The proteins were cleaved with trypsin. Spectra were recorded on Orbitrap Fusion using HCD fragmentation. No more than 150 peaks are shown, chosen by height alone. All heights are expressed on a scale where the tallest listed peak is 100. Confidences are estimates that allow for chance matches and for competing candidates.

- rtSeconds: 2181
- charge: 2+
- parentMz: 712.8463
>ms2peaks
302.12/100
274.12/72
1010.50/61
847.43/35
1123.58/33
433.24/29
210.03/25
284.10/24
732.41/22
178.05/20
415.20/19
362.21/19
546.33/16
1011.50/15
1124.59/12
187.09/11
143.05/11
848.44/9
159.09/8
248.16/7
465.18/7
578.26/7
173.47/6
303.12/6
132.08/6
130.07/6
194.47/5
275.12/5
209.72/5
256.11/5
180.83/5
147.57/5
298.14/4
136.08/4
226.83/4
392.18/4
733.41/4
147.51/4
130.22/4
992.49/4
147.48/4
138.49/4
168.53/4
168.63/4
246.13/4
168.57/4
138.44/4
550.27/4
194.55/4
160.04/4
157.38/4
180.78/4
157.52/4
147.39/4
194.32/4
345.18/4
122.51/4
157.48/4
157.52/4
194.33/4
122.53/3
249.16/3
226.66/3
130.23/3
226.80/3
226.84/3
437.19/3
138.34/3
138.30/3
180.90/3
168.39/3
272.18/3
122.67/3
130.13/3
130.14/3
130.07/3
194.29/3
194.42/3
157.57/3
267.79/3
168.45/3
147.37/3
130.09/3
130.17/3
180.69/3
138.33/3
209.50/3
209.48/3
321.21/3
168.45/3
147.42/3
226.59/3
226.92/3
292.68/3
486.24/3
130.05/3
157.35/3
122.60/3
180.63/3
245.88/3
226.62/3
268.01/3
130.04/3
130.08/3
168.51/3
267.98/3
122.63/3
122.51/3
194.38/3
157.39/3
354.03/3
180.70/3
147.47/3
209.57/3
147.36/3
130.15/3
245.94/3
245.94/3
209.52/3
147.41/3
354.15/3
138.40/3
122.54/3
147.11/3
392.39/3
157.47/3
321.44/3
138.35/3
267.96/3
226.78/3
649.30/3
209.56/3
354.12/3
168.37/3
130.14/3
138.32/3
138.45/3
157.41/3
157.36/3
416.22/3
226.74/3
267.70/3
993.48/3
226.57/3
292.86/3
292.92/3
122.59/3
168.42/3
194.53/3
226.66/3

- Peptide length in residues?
  The peptide has 11 residues.

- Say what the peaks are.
  302.12: b_2
274.12: a_2
1010.50: y_8
847.43: y_7
1123.58: y_9
433.24: y_4
284.10: b_2-H2O
732.41: y_6
415.20: b_3
362.21: y_3
546.33: y_5
1011.50: y_8 13C
1124.59: y_9 13C
848.44: y_7 13C
159.09: W immonium
248.16: y_2
465.18: internal YDW
578.26: b_4
303.12: b_2 13C
275.12: a_2 13C
136.08: Y immonium
392.18: internal LYD
733.41: y_6 13C
992.49: y_8-H2O
550.27: a_4
345.18: y_3-NH3
486.24: internal DWLA
147.11: y_1
416.22: y_4-NH3
993.48: y_8-NH3

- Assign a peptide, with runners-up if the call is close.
  1) DWLYDWLANTK (almost certain, 99%)